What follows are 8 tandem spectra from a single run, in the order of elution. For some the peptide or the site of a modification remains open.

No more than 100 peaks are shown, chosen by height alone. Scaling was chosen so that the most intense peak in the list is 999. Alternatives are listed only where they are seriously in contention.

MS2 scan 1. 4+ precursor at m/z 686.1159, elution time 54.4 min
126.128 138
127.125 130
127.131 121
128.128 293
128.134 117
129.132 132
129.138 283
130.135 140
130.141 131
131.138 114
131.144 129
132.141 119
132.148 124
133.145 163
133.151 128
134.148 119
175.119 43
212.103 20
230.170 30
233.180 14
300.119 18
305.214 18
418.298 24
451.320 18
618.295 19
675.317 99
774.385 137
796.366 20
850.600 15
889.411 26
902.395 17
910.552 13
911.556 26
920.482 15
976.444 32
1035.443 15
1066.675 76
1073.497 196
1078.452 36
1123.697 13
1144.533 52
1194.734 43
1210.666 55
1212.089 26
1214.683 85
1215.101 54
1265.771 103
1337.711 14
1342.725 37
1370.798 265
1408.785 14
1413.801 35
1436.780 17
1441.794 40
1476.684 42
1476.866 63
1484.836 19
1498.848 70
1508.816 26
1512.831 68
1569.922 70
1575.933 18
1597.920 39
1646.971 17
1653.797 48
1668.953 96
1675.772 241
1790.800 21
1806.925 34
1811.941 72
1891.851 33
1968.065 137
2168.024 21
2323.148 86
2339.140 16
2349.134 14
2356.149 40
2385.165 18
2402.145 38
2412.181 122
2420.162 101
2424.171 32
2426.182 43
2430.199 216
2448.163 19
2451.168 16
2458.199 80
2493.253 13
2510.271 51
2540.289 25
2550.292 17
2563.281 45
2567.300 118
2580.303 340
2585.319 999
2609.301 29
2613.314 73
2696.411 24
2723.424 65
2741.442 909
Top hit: no confident match

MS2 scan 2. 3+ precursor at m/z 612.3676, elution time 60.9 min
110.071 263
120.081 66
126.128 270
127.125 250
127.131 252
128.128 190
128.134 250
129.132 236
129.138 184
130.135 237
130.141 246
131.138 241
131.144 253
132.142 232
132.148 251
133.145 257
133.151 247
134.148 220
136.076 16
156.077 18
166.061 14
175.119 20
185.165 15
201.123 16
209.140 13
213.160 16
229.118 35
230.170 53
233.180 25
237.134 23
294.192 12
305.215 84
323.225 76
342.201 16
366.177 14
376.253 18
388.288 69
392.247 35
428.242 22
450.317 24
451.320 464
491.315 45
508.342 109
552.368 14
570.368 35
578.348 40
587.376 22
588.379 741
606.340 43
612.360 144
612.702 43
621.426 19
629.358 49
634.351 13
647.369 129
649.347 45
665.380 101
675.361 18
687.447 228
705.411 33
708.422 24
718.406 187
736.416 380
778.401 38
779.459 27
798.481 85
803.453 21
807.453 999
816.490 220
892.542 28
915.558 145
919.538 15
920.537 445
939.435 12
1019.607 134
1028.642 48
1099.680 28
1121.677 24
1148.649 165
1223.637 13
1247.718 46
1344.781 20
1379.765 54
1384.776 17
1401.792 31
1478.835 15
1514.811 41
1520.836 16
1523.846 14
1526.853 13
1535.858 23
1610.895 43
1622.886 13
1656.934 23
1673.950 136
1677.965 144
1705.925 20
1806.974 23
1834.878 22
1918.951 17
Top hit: [TMTpro]-SVSSAALVEVHK[TMTpro], 99%
Mass error: +0.0 ppm | Backbone bonds with an ion: 11 of 11 | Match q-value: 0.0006
Labelled peaks: 451.320: y1, 588.379: y2, 687.447: y3, 816.490: y4, 915.558: y5, 1028.642: y6, 1099.680: y7, 1344.781: y10, 392.247: b1, 491.315: b2, 578.348: b3, 665.380: b4, 736.416: b5, 807.453: b6, 920.537: b7, 1019.607: b8, 1148.649: b9, 1247.718: b10, 1384.776: b11, 570.368: y2-H2O, 798.481: y4-H2O, 647.369: b4-H2O, 718.406: b5-H2O, 708.422: a5, 779.459: a6, 892.542: a7, 185.165: int LV-CO, 201.123: int VE-CO, 209.140: int VH-CO, 213.160: int LV, 229.118: int VE, 237.134: int VH, 342.201: int LVE, 366.177: int EVH, 110.071: Imm-H, 305.215: whole tag, 126.128: tag reporter, 127.125: tag reporter, 127.131: tag reporter, 128.128: tag reporter, 128.134: tag reporter, 129.132: tag reporter, 129.138: tag reporter, 130.135: tag reporter, 130.141: tag reporter, 131.138: tag reporter, 131.144: tag reporter, 132.142: tag reporter, 132.148: tag reporter, 133.145: tag reporter, 133.151: tag reporter, 134.148: tag reporter

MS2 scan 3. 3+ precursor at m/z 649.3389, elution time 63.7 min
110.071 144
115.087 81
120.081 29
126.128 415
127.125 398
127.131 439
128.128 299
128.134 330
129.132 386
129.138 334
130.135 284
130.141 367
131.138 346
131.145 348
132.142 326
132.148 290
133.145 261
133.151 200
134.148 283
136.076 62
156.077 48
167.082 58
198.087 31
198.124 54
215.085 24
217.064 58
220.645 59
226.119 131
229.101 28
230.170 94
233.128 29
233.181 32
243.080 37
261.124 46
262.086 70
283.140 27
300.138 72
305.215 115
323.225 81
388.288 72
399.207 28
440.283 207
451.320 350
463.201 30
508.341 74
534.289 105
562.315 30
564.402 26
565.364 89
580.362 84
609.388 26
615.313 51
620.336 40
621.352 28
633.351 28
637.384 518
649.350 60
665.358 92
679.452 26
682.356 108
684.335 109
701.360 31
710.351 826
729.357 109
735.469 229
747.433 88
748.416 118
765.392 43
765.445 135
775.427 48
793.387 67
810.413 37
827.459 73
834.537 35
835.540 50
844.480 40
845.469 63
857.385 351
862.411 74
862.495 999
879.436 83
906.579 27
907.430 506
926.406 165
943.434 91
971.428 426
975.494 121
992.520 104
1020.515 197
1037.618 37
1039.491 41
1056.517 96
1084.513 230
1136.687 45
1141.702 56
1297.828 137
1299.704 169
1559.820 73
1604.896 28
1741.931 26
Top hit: [TMTpro]-Q[Ammonia-loss]MYM[Oxidation]NLPQGEK[TMTpro], 70%
Labelled peaks: 451.320: y1, 580.362: y2, 637.384: y3, 765.445: y4, 862.495: y5, 710.351: b3, 857.385: b4, 971.428: b5, 1084.513: b6, 747.433: y4-H2O, 748.416: y4-NH3, 844.480: y5-H2O, 845.469: y5-NH3, 793.387: b4-CH4SO, 907.430: b5-CH4SO, 1020.515: b6-CH4SO, 682.356: a3, 943.434: a5, 1056.517: a6, 198.124: int PQ-CO, 226.119: int PQ, 262.086: int M[Oxidation]N, 283.140: int PQG, 136.076: Imm-Y, 305.215: whole tag, 126.128: tag reporter, 127.125: tag reporter, 127.131: tag reporter, 128.128: tag reporter, 128.134: tag reporter, 129.132: tag reporter, 129.138: tag reporter, 130.135: tag reporter, 130.141: tag reporter, 131.138: tag reporter, 131.145: tag reporter, 132.142: tag reporter, 132.148: tag reporter, 133.145: tag reporter, 133.151: tag reporter, 134.148: tag reporter

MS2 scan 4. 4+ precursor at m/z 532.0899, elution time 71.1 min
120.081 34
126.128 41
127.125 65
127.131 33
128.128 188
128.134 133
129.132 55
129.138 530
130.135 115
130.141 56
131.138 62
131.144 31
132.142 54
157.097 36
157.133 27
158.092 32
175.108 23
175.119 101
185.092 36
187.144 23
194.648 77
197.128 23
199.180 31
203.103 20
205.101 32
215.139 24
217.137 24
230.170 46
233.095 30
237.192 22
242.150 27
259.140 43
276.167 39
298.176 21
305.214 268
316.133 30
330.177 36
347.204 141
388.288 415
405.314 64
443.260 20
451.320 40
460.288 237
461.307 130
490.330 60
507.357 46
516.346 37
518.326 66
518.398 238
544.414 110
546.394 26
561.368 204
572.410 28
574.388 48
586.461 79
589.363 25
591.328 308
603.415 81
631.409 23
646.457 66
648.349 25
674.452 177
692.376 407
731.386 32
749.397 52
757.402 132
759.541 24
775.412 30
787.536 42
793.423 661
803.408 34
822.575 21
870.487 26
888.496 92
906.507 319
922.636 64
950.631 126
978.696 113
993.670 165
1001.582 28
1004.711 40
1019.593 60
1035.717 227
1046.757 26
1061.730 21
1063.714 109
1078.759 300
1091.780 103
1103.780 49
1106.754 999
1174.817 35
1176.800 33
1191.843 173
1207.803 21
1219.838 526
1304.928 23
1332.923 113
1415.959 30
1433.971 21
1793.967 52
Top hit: K[TMTpro]LK[TMTpro]GAILTTMLATR, 95%
Mass error: -0.4 ppm | Backbone bonds with an ion: 12 of 13 | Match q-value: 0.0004
Labelled peaks: 175.119: y1, 276.167: y2, 347.204: y3, 460.288: y4, 591.328: y5, 692.376: y6, 793.423: y7, 906.507: y8, 1019.593: y9, 546.394: b2, 978.696: b3, 1035.717: b4, 1106.754: b5, 1219.838: b6, 1332.923: b7, 1433.971: b8, 158.092: y1-NH3, 259.140: y2-NH3, 330.177: y3-NH3, 443.260: y4-NH3, 775.412: y7-H2O, 888.496: y8-H2O, 1001.582: y9-H2O, 1415.959: b8-H2O, 405.314: a1, 518.398: a2, 1078.759: a5, 1191.843: a6, 1304.928: a7, 175.108: int TT-CO, 185.092: int TT-H2O, 187.144: int LT-CO, 197.128: int LT-H2O, 203.103: int TT, 205.101: int TM-CO, 215.139: int LT, 233.095: int TM, 242.150: int GAI, 490.330: int K[TMTpro]G, 561.368: int K[TMTpro]GA, 603.415: int LK[TMTpro]G, 674.452: int LK[TMTpro]GA, 305.214: whole tag, 126.128: tag reporter, 127.125: tag reporter, 127.131: tag reporter, 128.128: tag reporter, 128.134: tag reporter, 129.132: tag reporter, 129.138: tag reporter, 130.135: tag reporter, 130.141: tag reporter, 131.138: tag reporter, 131.144: tag reporter, 132.142: tag reporter

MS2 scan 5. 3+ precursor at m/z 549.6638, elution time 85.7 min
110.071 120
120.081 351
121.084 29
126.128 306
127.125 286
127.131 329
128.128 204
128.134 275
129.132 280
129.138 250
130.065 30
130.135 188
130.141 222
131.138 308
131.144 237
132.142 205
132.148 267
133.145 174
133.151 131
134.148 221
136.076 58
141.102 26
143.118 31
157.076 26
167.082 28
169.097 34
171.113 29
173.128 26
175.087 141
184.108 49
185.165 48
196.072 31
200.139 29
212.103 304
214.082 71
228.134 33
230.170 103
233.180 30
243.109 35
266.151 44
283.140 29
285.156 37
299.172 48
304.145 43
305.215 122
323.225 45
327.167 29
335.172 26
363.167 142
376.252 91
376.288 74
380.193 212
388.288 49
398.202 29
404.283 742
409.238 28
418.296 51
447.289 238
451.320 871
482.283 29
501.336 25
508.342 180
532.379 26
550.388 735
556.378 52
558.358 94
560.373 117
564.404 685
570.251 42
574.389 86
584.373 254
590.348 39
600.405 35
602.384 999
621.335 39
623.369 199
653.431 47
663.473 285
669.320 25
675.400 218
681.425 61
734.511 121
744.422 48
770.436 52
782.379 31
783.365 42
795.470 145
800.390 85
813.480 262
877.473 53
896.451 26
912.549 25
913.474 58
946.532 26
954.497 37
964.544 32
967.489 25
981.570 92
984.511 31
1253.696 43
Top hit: GSSLGNAVNLAVLK[TMTpro], 99%
Mass error: +0.5 ppm | Backbone bonds with an ion: 5 of 13 | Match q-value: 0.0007
Labelled peaks: 451.320: y1, 564.404: y2, 663.473: y3, 734.511: y4, 800.390: b9, 913.474: b10, 984.511: b11, 214.082: b3-H2O, 327.167: b4-H2O, 570.251: b7-NH3, 669.320: b8-NH3, 782.379: b9-H2O, 783.365: b9-NH3, 896.451: b10-NH3, 967.489: b11-NH3, 243.109: int GNA, 285.156: int LGN, 299.172: int NLA, 305.215: whole tag, 126.128: tag reporter, 127.125: tag reporter, 127.131: tag reporter, 128.128: tag reporter, 128.134: tag reporter, 129.132: tag reporter, 129.138: tag reporter, 130.135: tag reporter, 130.141: tag reporter, 131.138: tag reporter, 131.144: tag reporter, 132.142: tag reporter, 132.148: tag reporter, 133.145: tag reporter, 133.151: tag reporter, 134.148: tag reporter

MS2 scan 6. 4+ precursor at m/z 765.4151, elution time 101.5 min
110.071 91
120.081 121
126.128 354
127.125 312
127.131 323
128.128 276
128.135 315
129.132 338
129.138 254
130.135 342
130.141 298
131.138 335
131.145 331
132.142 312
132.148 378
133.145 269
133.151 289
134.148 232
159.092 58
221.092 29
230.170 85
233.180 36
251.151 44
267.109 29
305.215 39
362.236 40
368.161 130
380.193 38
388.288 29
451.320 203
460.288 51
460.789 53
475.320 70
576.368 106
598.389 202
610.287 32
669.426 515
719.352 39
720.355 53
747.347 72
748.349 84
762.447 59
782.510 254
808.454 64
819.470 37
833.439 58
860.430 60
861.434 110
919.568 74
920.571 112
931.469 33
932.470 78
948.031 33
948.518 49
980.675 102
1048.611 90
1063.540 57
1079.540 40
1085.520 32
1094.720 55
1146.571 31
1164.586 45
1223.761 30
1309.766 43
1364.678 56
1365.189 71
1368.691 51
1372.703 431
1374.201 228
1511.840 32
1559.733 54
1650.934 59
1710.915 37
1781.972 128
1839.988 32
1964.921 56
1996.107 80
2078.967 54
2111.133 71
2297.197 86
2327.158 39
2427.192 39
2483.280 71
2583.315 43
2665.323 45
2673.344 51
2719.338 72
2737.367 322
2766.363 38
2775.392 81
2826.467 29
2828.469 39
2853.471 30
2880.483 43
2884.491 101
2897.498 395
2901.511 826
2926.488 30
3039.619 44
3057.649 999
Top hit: [TMTpro]-GITWGEDTLMEYLENPK[TMTpro]K[TMTpro], carrying a sodium ion in place of a proton (+21.982 Da) at an undetermined site, 90%
Labelled peaks: 451.320: y1, 980.675: y3, 1094.720: y4, 1223.761: y5, 1650.934: y8, 1781.972: y9, 948.031: y10^2, 1996.107: y11, 2111.133: y12, 2297.197: y14, 2483.280: y15, 362.236: b1, 475.320: b2, 576.368: b3, 762.447: b4, 819.470: b5, 948.518: b6, 1063.540: b7, 1164.586: b8, 1559.733: b11, 1964.921: b14, 2078.967: b15, 1146.571: b8-H2O, 159.092: Imm-W, 305.215: whole tag, 126.128: tag reporter, 127.125: tag reporter, 127.131: tag reporter, 128.128: tag reporter, 128.135: tag reporter, 129.132: tag reporter, 129.138: tag reporter, 130.135: tag reporter, 130.141: tag reporter, 131.138: tag reporter, 131.145: tag reporter, 132.142: tag reporter, 132.148: tag reporter, 133.145: tag reporter, 133.151: tag reporter, 134.148: tag reporter

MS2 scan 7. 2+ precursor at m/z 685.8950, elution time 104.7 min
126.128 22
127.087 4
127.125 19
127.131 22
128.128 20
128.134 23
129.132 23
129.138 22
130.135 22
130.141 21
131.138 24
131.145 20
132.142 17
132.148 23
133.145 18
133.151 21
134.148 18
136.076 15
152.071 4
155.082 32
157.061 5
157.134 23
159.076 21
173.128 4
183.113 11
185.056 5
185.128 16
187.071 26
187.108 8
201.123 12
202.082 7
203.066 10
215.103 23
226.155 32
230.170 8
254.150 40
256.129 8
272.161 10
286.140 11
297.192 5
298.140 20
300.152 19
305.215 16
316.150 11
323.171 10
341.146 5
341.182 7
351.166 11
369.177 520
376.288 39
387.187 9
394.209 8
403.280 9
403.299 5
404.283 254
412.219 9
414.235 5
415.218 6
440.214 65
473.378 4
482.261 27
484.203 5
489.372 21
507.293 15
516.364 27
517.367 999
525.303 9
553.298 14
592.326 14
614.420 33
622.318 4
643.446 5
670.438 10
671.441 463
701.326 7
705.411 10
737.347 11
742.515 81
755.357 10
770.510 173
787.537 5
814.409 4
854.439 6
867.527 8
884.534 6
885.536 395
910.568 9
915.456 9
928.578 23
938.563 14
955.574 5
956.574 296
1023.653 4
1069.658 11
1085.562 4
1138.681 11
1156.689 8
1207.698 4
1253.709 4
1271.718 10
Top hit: [TMTpro]-VLPGVDALSN[Ammonia-loss]V, 75%
Labelled peaks: 215.103: y2, 415.218: y4, 404.283: b1, 517.367: b2, 614.420: b3, 671.441: b4, 770.510: b5, 885.536: b6, 956.574: b7, 1069.658: b8, 1156.689: b9, 1253.709: b10, 867.527: b6-H2O, 938.563: b7-H2O, 1138.681: b9-H2O, 376.288: a1, 489.372: a2, 643.446: a4, 742.515: a5, 928.578: a7, 127.087: int PG-CO, 155.082: int PG, 157.061: int SN[Ammonia-loss]-CO, 157.134: int AL-CO, 159.076: int DA-CO, 173.128: int LS-CO, 183.113: int LS-H2O, 185.056: int SN[Ammonia-loss], 185.128: int AL, 187.071: int DA, 201.123: int LS, 254.150: int PGV, 272.161: int ALS, 286.140: int VDA, 298.140: int LSN[Ammonia-loss], 369.177: int PGVD, 387.187: int DALS, 440.214: int PGVDA, 553.298: int PGVDAL, 305.215: whole tag, 126.128: tag reporter, 127.125: tag reporter, 127.131: tag reporter, 128.128: tag reporter, 128.134: tag reporter, 129.132: tag reporter, 129.138: tag reporter, 130.135: tag reporter, 130.141: tag reporter, 131.138: tag reporter, 131.145: tag reporter, 132.142: tag reporter, 132.148: tag reporter, 133.145: tag reporter, 133.151: tag reporter, 134.148: tag reporter

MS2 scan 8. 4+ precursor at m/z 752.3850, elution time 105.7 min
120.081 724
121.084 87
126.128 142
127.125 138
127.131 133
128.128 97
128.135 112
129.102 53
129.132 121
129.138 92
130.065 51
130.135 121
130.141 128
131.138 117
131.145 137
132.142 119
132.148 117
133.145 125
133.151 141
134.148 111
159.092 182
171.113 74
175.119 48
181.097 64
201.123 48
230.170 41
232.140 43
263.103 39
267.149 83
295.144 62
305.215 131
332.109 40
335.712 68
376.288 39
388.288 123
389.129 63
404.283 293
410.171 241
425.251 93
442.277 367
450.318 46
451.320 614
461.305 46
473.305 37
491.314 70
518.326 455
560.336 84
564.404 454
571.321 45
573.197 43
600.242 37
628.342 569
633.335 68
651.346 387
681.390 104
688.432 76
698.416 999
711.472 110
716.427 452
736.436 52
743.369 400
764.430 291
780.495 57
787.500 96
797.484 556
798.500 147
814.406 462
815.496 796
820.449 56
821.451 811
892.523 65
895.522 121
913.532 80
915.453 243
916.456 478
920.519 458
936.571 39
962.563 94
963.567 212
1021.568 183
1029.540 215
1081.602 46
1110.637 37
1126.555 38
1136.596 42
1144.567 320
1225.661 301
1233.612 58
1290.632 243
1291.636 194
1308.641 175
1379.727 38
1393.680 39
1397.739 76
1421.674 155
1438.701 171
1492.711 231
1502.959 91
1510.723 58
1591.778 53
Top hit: [TMTpro]-VSC[Carbamidomethyl]LGVTDDGMAVATGSWD[Dehydrated]SFLK[TMTpro], 50%; else [TMTpro]-VSC[Carbamidomethyl]LGVTDDGMAVATGS[Dehydrated]WDSFLK[TMTpro], 25%; else [TMTpro]-VSC[Carbamidomethyl]LGVTDDGMAVATGSWDS[Dehydrated]FLK[TMTpro], 10%
Labelled peaks, taking the likeliest candidate: 451.320: y1, 564.404: y2, 711.472: y3, 798.500: y4, 895.522: y5, 1081.602: y6, 1225.661: y8, 1397.739: y10, 404.283: b1, 491.314: b2, 651.346: b3, 764.430: b4, 821.451: b5, 920.519: b6, 1021.568: b7, 1136.596: b8, 1308.641: b10, 1510.723: b12, 780.495: y4-H2O, 1379.727: y10-H2O, 473.305: b2-H2O, 633.335: b3-H2O, 1233.612: b9-H2O, 1290.632: b10-H2O, 1421.674: b11-H2O, 1492.711: b12-H2O, 1591.778: b13-H2O, 376.288: a1, 736.436: a4, 892.523: a6, 171.113: int LG, 201.123: int VT, 332.109: int TDD, 389.129: int TDDG, 120.081: Imm-F, 159.092: Imm-W, 305.215: whole tag, 126.128: tag reporter, 127.125: tag reporter, 127.131: tag reporter, 128.128: tag reporter, 128.135: tag reporter, 129.132: tag reporter, 129.138: tag reporter, 130.135: tag reporter, 130.141: tag reporter, 131.138: tag reporter, 131.145: tag reporter, 132.142: tag reporter, 132.148: tag reporter, 133.145: tag reporter, 133.151: tag reporter, 134.148: tag reporter, 121.084: Imm-F M+1, 1291.636: b10-H2O M+1

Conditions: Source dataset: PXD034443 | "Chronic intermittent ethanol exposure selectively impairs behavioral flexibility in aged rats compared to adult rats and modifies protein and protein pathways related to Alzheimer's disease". Species of origin: Rattus norvegicus. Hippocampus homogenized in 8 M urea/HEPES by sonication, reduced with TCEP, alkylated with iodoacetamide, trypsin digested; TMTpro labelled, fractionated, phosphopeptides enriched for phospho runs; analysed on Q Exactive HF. Experimental condition: material: hippocampus; time: young adult (8 weeks old at start); tmt mix: ethanol gavage and water gavage rats; fraction: 6. Digestion of the proteins employed trypsin. Data were collected on Q Exactive HF.